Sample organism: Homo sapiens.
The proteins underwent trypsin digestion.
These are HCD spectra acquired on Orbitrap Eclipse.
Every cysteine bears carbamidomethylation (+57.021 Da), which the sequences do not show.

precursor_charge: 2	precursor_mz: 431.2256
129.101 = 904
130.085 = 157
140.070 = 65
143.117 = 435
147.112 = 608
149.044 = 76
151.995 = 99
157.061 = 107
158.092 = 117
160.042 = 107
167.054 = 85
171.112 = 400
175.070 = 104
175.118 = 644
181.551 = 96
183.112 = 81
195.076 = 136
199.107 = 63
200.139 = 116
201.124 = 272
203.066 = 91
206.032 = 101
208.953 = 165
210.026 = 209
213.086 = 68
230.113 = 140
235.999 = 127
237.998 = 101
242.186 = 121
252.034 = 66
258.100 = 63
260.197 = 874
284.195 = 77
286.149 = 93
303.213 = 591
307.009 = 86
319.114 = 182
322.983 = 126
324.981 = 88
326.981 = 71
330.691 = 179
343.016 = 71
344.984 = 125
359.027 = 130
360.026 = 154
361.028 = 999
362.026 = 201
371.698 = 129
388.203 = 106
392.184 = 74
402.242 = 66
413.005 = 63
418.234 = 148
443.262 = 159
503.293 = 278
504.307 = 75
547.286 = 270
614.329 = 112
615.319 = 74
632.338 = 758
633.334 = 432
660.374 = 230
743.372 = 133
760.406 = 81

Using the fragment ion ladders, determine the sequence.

Precursor at m/z 431.2256 and 2+, hence neutral mass 860.437 Da.

y ions in order from the C-terminus, measured from water plus a proton (19.018):
y1 175.118: +156.100 = R
y3 402.242: +227.124 = possibly A + R, or L/I + N, or Q + V (order not shown)
y4 503.293: +101.051 = T
y5 632.338: +129.045 = E
y6 760.406: +128.068 = Q
Remaining mass between the last y ion and MH+: 101.04 = T

From these steps alone: TQET[227.124 Da]R.

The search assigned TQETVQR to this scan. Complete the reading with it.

The gap of 227.124 is VQ, calculated 227.127.
The whole peptide comes to 860.435 Da, against 860.437 measured.

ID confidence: 98%
Peaks accounted for: y1-NH3 = 158.09, y1 = 175.12, b2-NH3 = 213.09, b2 = 230.11, y2-NH3 = 286.15, y6-H2O++ = 371.70, y3 = 402.24, y4 = 503.29, y5-H2O = 614.33, y5-NH3 = 615.32, y5 = 632.34, y6-NH3 = 743.37, y6 = 760.41